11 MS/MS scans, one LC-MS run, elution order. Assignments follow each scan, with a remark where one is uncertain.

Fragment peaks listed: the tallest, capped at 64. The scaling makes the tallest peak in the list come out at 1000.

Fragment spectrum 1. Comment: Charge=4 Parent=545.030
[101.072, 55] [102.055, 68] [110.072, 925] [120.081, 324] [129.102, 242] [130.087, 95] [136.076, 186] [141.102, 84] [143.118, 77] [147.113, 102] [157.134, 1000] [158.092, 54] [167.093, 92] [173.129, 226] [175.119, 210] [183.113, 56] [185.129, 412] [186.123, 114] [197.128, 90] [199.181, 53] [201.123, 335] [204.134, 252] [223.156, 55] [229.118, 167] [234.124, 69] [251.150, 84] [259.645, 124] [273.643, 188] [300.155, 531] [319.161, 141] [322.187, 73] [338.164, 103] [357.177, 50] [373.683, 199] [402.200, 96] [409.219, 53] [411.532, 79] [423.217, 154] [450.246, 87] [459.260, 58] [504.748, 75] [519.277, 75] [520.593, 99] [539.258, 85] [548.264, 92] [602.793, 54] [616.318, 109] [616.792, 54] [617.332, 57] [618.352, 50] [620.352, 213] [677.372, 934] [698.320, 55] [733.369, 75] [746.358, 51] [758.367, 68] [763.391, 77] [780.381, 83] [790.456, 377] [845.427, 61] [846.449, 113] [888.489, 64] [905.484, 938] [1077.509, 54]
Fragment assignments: 110.072 (imm H); 300.155 (EAV internal); 204.134 (y2); 129.102 (y1-H2O); 373.683 (b6(2+)); 273.643 (b4(2+)); 136.076 (imm Y); 423.217 (b7(2+)); 319.161 (y3); 186.123 (y2-H2O); 846.449 (y8); 338.164 (b5(2+)); 147.113 (y1); 520.593 (b13(3+)); 130.087 (y1-NH3); 548.264 (b9(2+)); 539.258 (b9-H2O(2+)); 251.150 (b2); 780.381 (b13(2+)); 411.532 (b10(3+)); 504.748 (b8(2+)); 519.277 (y5); 733.369 (y7); 102.055 (imm E); 845.427 (b7); 223.156 (a2); 1077.509 (b9-H2O); 616.792 (b10(2+)); 409.219 (LTH(+57.02) internal); 746.358 (b6); 618.352 (y6)
Candidates:
  HLTH(+57.02)EAVYSHVLDVTVDGK (0.30)
  H(+57.02)LTHEAVYSHVLDVTVDGK (0.15)
  (+57.02)-HLTHEAVYSHVLDVTVDGK (0.10)
Precursor neutral mass: 2176.091 Da

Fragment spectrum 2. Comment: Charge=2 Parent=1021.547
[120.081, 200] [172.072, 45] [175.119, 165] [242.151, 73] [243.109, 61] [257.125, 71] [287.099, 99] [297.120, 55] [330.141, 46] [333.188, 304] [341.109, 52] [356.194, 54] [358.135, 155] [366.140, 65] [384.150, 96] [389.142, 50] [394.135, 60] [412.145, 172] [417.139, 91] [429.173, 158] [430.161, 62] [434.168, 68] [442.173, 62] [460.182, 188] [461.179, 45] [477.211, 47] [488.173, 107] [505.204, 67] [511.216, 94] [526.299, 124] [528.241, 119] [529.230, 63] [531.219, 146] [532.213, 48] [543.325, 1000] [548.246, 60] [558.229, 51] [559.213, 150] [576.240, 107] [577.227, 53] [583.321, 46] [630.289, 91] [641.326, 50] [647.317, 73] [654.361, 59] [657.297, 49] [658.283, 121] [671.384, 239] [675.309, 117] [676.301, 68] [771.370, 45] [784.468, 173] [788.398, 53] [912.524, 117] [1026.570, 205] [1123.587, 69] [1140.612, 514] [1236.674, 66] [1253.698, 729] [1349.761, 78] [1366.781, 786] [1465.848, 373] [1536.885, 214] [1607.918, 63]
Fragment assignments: 543.325 (y5); 1366.781 (y12); 1253.698 (y11); 1140.612 (y10); 1465.848 (y13); 333.188 (y3); 671.384 (y6); 1536.885 (y14); 1026.570 (y9); 120.081 (imm F); 784.468 (y7); 175.119 (y1); 358.135 (DGNA internal); 559.213 (b6-NH3); 526.299 (y5-NH3); 658.283 (b7-NH3); 912.524 (y8); 675.309 (b7); 576.240 (b6); 488.173 (b5-NH3); 287.099 (DGN internal); 417.139 (b4-NH3); 1349.761 (y12-NH3); 242.151 (QL internal); 647.317 (a7); 257.125 (NAA internal); 1123.587 (y10-NH3); 434.168 (b4); 505.204 (b5); 1236.674 (y11-NH3); 1607.918 (y15); 243.109 (NQ internal); 548.246 (a6); 654.361 (y6-NH3); 356.194 (NQL internal); 788.398 (b8); 558.229 (b6-H2O); 657.297 (b7-H2O); 477.211 (a5); 172.072 (GN internal); 771.370 (b8-NH3)
Candidates:
  FDGNAAVILNNQLQPIGTR as its M+1 isotope (0.99)
Share of listed intensity explained: 79%; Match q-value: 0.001; Precursor neutral mass: 2041.079 Da (M+1 peak); Order not fixed by the main ion series: F1-N4, P15-I16, G17-T18

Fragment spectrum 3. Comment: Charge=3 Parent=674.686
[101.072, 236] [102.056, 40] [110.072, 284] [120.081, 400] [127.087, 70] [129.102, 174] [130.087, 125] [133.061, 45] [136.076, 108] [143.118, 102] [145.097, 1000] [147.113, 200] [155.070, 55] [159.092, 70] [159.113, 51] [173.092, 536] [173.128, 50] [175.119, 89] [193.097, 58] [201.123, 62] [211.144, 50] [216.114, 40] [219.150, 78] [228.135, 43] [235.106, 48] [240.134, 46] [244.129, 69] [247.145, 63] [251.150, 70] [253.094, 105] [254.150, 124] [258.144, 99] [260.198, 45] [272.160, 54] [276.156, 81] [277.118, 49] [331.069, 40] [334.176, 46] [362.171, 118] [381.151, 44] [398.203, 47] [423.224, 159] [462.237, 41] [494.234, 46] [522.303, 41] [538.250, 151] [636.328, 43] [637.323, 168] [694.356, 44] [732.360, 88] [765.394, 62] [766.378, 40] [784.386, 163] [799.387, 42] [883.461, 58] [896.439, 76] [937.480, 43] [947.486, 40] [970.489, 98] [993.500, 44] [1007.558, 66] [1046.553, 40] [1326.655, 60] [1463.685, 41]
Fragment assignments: 145.097 (a2); 173.092 (b2); 120.081 (imm F); 110.072 (imm H); 101.072 (imm Q); 147.113 (y1); 129.102 (y1-H2O); 637.323 (y5); 784.386 (y6); 423.224 (y3); 538.250 (y4); 130.087 (y1-NH3); 254.150 (ASI-H2O internal); 362.171 (FVD internal); 253.094 (HD internal); 258.144 (y2-H2O); 970.489 (y8); 732.360 (y12(2+)); 276.156 (y2); 219.150 (VF-CO internal); 251.150 (LH internal); 244.129 (b3); 247.145 (VF internal); 201.123 (SI internal); 1326.655 (y11); 883.461 (y7); 272.160 (ASI internal); 173.128 (SI-CO internal); 277.118 (FE internal); 334.176 (SVF internal); 494.234 (LHDQ internal); 381.151 (HDQ internal); 937.480 (b9); 766.378 (y6-H2O); 102.056 (imm E)
Candidates:
  TAASILHDQLSVFVDFEK as its M+2 isotope (0.99)
Share of listed intensity explained: 77%; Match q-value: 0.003; Protein match: DNA-directed RNA polymerase subunit alpha (rpoA, A0A291INK6); Precursor neutral mass: 2021.036 Da (M+2 peak); Order not fixed by the main ion series: T1-A2, S4-L6, D8-Q9

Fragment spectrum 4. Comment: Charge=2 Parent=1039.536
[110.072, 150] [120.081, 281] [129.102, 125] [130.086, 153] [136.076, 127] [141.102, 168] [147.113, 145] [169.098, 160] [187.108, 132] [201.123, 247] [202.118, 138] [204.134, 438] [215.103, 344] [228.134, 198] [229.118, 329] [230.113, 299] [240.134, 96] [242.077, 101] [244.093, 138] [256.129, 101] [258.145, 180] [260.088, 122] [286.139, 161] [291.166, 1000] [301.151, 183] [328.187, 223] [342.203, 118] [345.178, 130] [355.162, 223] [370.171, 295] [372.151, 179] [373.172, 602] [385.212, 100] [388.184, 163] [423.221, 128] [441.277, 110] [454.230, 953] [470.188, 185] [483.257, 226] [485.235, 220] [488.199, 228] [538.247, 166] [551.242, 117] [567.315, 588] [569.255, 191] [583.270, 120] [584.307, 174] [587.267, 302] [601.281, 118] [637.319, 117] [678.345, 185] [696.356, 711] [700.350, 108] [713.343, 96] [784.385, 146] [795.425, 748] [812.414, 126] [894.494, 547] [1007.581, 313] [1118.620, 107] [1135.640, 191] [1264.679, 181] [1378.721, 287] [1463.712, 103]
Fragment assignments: no ion series assigned
Candidates: unidentified
Precursor neutral mass: 2077.057 Da

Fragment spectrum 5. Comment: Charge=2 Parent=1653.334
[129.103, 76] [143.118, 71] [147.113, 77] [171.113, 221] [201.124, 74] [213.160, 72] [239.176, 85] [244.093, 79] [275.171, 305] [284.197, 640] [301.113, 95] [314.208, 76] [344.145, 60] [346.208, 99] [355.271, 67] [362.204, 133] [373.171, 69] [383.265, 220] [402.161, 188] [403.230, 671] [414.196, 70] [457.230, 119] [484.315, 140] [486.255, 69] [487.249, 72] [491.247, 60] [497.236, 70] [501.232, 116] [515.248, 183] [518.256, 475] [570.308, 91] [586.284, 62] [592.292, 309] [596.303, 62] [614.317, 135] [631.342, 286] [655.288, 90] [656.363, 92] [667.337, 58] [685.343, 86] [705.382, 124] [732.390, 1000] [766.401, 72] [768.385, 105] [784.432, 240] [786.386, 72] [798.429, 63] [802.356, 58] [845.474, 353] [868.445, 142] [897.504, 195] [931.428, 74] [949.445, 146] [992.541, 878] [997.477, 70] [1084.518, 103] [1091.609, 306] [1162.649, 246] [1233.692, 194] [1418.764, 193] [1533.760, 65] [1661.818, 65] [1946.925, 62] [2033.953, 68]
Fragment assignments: 732.390 (y8); 992.541 (y10); 403.230 (y5); 284.197 (b3); 518.256 (y6); 845.474 (y9); 1091.609 (y11); 275.171 (y3); 631.342 (y7); 1162.649 (y12); 171.113 (b2); 383.265 (b4); 897.504 (b9); 1233.692 (y13); 1418.764 (y15); 402.161 (TGDQ internal); 484.315 (b5); 614.317 (y7-NH3); 501.232 (y6-NH3); 346.208 (y4); 301.113 (GDQ internal); 656.363 (b7); 244.093 (DQ internal); 147.113 (y1); 314.208 (IVT internal); 129.103 (y1-H2O); 201.124 (y2-NH3); 213.160 (VI internal); 143.118 (a2); 414.196 (GDQI internal); 373.171 (VTGD internal); 355.271 (a4)
Candidates:
  AVIVTGDQITDASSGLDQDGQAAVFITLDGAGAK as its M+1 isotope (0.99)
Share of listed intensity explained: 71%; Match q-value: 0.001; Protein match: Protein translocase subunit SecD (secD, A0A291IHF7); Precursor neutral mass: 3304.653 Da (M+1 peak); Order not fixed by the main ion series: A1-V2, G6-D7, Q8-I9, T10-D19, G20-Q21, G32-A33

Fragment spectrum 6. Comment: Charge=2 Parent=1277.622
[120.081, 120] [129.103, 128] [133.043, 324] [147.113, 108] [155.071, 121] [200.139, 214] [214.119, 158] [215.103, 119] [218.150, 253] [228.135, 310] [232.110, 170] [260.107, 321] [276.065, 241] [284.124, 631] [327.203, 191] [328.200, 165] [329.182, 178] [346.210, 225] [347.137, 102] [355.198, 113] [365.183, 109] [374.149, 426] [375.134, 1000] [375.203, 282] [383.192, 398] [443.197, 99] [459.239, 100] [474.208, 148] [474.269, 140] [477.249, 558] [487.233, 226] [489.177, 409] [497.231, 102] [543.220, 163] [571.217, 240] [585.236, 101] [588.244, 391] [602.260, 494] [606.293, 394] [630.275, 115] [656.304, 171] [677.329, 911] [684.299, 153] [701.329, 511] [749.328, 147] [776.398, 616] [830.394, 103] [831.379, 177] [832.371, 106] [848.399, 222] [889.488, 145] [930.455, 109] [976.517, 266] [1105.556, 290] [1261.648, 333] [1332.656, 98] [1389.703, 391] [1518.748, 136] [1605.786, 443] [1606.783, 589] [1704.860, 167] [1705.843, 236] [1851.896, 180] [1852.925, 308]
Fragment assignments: 375.134 (b3); 677.329 (y6); 776.398 (y7); 1606.783 (y16 iso1); 477.249 (y4); 701.329 (b6); 1605.786 (y16); 374.149 (C(+57.02)VN internal); 489.177 (DC(+57.02)VN internal); 606.293 (y5); 588.244 (b5); 1389.703 (y14); 1261.648 (y12); 133.043 (imm C(cam)); 260.107 (C(+57.02)V internal); 228.135 (NI internal); 1105.556 (y10); 375.203 (NIF internal); 976.517 (y9); 218.150 (y2); 276.065 (DC(+57.02) internal); 571.217 (b5-NH3); 487.233 (C(+57.02)VNI internal); 346.210 (y3); 848.399 (b7); 200.139 (y2-H2O); 327.203 (VNI internal); 329.182 (y3-NH3); 831.379 (b7-NH3); 232.110 (C(+57.02)V-CO internal); 1704.860 (y17); 328.200 (y3-H2O); 214.119 (VN internal); 684.299 (b6-NH3); 889.488 (y8); 474.269 (VNIF internal); 1518.748 (y15); 129.103 (y1-H2O); 120.081 (imm F); 215.103 (b2); 147.113 (y1); 830.394 (b7-H2O); 347.137 (a3); 459.239 (y4-H2O)
Candidates:
  VDC(+57.02)VNIFVSEGAGVESIVAEMQAK as its M+2 isotope (0.99)
Share of listed intensity explained: 77%; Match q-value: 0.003; Protein match: Pyrophosphate--fructose 6-phosphate 1-phosphotransferase (pfp, A0A177MYZ0); Precursor neutral mass: 2553.229 Da (M+2 peak); Order not fixed by the main ion series: V1-D2, V4-N5, G11-A12, G13-V14

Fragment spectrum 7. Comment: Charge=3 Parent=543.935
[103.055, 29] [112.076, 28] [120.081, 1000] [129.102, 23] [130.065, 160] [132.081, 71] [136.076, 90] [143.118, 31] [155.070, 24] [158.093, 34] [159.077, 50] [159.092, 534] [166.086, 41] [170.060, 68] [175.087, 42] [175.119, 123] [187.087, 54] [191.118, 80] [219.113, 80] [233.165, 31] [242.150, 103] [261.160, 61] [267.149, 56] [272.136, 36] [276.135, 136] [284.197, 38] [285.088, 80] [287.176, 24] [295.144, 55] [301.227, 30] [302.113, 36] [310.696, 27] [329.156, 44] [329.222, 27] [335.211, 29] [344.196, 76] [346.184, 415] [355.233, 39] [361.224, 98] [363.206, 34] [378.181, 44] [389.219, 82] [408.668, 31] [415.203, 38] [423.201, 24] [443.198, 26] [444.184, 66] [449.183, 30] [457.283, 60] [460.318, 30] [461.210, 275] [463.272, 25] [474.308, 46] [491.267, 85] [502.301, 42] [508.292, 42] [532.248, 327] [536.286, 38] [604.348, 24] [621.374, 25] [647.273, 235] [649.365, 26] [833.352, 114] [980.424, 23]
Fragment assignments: 120.081 (imm F); 159.092 (imm W); 346.184 (y3); 532.248 (y5); 461.210 (y4); 647.273 (y6); 276.135 (b3); 175.119 (y1); 833.352 (y7); 242.150 (AGL internal); 361.224 (a4); 389.219 (b4); 219.113 (b2); 191.118 (a2); 444.184 (y4-NH3); 261.160 (LF internal); 267.149 (FF-CO internal); 295.144 (FF internal); 474.308 (a5); 329.156 (y3-NH3); 502.301 (b5); 355.233 (AGLL internal); 284.197 (GLL internal); 272.136 (y2-NH3); 302.113 (WD internal); 158.093 (y1-NH3); 408.668 (y7-NH3(2+)); 233.165 (LF-CO internal); 449.183 (FWD internal); 649.365 (b6); 443.198 (y4-H2O); 621.374 (a6); 980.424 (y8)
Candidates:
  FAGLLFFWDAN(+0.98)GNR as its M+1 isotope (0.90)
Share of listed intensity explained: 75%; Precursor neutral mass: 1628.783 Da (M+1 peak); Order not fixed by the main ion series: F1-A2, G12-N13

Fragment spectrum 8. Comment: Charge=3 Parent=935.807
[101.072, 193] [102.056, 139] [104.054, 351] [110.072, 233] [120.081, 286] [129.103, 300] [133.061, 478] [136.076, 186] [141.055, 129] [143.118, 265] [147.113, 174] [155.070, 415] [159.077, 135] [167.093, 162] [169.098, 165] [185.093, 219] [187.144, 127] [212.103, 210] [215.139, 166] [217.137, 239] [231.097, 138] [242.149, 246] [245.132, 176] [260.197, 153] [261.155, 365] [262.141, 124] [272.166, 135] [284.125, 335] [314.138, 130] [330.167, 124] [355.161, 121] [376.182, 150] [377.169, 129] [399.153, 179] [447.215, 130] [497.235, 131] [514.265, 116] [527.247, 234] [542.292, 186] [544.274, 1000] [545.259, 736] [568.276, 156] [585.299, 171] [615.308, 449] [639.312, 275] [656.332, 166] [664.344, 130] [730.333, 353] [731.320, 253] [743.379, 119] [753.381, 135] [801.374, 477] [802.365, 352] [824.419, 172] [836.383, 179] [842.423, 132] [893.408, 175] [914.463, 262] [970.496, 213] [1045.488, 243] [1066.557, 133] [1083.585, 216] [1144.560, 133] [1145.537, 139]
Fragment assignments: 544.274 (y5); 801.374 (y8); 615.308 (y6); 261.155 (y2); 730.333 (y7); 104.054 (imm M); 284.125 (DAP internal); 129.103 (y1-H2O); 639.312 (b7-NH3); 914.463 (y9); 242.149 (LQ internal); 1045.488 (y10); 217.137 (LM-CO internal); 527.247 (y5-NH3); 1083.585 (b12); 970.496 (b11); 101.072 (imm Q); 245.132 (LM internal); 147.113 (y1); 824.419 (b9-H2O); 585.299 (b6); 215.139 (IT internal); 656.332 (b7); 169.098 (AP internal); 568.276 (b6-NH3); 376.182 (y3); 102.056 (imm E); 231.097 (TE internal); 159.077 (b2); 272.166 (b3); 1144.560 (y11); 1066.557 (b12-NH3); 842.423 (b9); 497.235 (b5-NH3); 447.215 (y4); 187.144 (IT-CO internal); 330.167 (TEV internal); 355.161 (ADAP internal); 743.379 (b8); 514.265 (b5)
Candidates:
  SALQNAASVAGLMITTEVMIADAPADNK as its M+3 isotope (0.99)
Share of listed intensity explained: 62%; Protein match: Chaperonin GroEL (groEL, A0A177PH18); Precursor neutral mass: 2804.399 Da (M+3 peak); Order not fixed by the main ion series: S1-A2, Q4-N5, A10-G11, M13-E17

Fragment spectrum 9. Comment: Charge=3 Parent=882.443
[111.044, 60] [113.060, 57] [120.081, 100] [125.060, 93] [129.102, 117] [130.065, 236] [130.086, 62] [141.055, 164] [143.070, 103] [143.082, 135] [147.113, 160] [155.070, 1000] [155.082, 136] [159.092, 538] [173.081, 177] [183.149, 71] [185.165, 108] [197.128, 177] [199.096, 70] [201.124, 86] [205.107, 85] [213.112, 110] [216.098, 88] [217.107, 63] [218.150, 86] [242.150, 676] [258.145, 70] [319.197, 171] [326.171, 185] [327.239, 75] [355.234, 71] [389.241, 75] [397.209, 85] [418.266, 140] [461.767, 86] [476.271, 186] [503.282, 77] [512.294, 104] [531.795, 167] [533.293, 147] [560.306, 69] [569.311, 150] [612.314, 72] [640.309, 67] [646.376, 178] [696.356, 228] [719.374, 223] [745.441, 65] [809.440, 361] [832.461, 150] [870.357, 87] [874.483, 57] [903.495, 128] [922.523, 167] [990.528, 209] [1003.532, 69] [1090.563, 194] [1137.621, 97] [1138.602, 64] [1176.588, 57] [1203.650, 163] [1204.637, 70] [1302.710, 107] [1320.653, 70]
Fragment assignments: 242.150 (b3); 159.092 (imm W); 719.374 (y6); 990.528 (y9); 326.171 (PLD internal); 319.197 (y3); 147.113 (y1); 832.461 (y7); 533.293 (y5); 418.266 (y4); 143.082 (b2); 903.495 (y8); 129.102 (y1-H2O); 201.124 (y2-NH3); 218.150 (y2); 397.209 (PLDA internal); 327.239 (a4); 355.234 (b4); 258.145 (y5-H2O(2+)); 1320.653 (y12); 640.309 (PLDAGW internal); 130.086 (y1-NH3)
Candidates:
  AAVIPLDAGWN(+0.98)DVGSWSALWDVTAK as its M+2 isotope (0.85)
Share of listed intensity explained: 38%; Protein match: mannose-1-phosphate guanylyltransferase (cpsB, A0A177ND79); Precursor neutral mass: 2644.307 Da (M+2 peak); Order not fixed by the main ion series: P5-V13, G14-W16

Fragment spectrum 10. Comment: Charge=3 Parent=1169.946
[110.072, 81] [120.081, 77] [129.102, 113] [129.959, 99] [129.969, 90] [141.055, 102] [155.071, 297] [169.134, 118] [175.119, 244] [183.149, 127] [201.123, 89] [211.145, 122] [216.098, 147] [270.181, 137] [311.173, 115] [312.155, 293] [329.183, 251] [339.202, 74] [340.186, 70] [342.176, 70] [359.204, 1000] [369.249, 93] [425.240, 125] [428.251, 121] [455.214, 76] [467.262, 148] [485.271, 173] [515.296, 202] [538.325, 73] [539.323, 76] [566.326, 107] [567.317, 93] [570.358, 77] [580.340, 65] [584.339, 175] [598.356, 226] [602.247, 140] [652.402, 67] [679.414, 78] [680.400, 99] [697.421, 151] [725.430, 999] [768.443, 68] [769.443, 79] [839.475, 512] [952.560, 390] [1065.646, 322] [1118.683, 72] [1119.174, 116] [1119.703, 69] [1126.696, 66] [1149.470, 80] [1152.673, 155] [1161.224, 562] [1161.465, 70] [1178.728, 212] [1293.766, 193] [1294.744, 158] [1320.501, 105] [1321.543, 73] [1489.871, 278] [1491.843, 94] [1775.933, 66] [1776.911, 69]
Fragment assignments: 359.204 (y3); 725.430 (y7); 839.475 (y8); 952.560 (y9); 1065.646 (y10); 312.155 (PVD internal); 1489.871 (y14); 329.183 (ISQ internal); 175.119 (y1); 598.356 (b6); 1178.728 (y11); 515.296 (y5); 1293.766 (y12); 485.271 (b5); 697.421 (b7); 467.262 (b5-H2O); 216.098 (SQ internal); 602.247 (PIEDM(+15.99) internal); 270.181 (b3); 183.149 (PI-CO internal); 425.240 (PVDI internal); 211.145 (PI internal); 428.251 (VISQ internal); 311.173 (NPV internal); 129.102 (a2); 680.400 (b7-NH3); 201.123 (IS internal); 679.414 (b7-H2O); 570.358 (a6); 455.214 (PIED internal); 339.202 (b4-H2O); 538.325 (PVDIL internal); 340.186 (PIE internal); 342.176 (y3-NH3); 580.340 (b6-H2O)
Candidates:
  GVISQIVPIEDM(+15.99)PYTADGNPVDILLNPLGVPSR as its M+2 isotope (0.75)
  GVISQIVPIEDM(+15.99)PYTADGN(+0.98)PVDILLNPLGVPSR as its M+1 isotope (0.15)
Precursor neutral mass: 3506.816 Da (M+2 peak)

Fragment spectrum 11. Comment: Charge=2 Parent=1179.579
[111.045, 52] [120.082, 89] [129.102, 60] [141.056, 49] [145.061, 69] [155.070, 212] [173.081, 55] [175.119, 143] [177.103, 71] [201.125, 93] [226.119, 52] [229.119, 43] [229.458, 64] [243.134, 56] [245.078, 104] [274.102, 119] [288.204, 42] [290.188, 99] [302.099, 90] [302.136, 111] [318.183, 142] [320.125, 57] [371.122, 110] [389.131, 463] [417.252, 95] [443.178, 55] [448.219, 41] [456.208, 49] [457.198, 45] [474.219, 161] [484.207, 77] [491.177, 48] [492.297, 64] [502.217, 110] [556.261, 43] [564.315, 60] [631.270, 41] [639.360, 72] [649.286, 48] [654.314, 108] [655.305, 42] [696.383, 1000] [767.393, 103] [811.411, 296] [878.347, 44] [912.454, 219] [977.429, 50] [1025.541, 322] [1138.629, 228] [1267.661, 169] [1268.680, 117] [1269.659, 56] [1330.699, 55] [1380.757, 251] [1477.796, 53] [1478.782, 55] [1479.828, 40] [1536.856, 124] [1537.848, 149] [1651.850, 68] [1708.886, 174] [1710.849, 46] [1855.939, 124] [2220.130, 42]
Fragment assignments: 696.383 (y6); 389.131 (b4); 1025.541 (y9); 811.411 (y7); 1380.757 (y12); 1138.629 (y10); 912.454 (y8); 1708.886 (y16); 1267.661 (y11); 474.219 (a5); 1537.848 (y14 iso1); 175.119 (y1); 318.183 (IFG internal); 1536.856 (y14); 1855.939 (y17); 274.102 (b3); 371.122 (b4-H2O); 502.217 (b5); 245.078 (ED internal); 201.125 (DI-CO internal); 302.099 (GED internal); 120.082 (imm F); 484.207 (b5-H2O); 639.360 (y5); 145.061 (b2); 1651.850 (y15); 492.297 (y4); 320.125 (FGD internal); 243.134 (LE internal); 977.429 (b10); 649.286 (b6); 878.347 (b9); 229.119 (DI internal); 288.204 (y2); 631.270 (b6-H2O); 1479.828 (y13)
Candidates:
  SGEDIFGDGVLEILTDGFGFLR as its M+1 isotope (0.90)
Share of listed intensity explained: 74%; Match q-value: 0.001; Protein match: Transcription termination factor Rho (rho, A0A177NYE6); Precursor neutral mass: 2357.143 Da (M+1 peak); Order not fixed by the main ion series: S1-G2, G19-F20

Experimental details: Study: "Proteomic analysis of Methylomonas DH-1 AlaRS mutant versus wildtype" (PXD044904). This sample is of Methylomonas sp. origin. Experimental condition: strain: DH-1; material: cells; medium: nitrate mineral salts medium with 20% methane. Cleavage enzyme: trypsin. Spectra from Q Exactive Plus, fragmentation method HCD.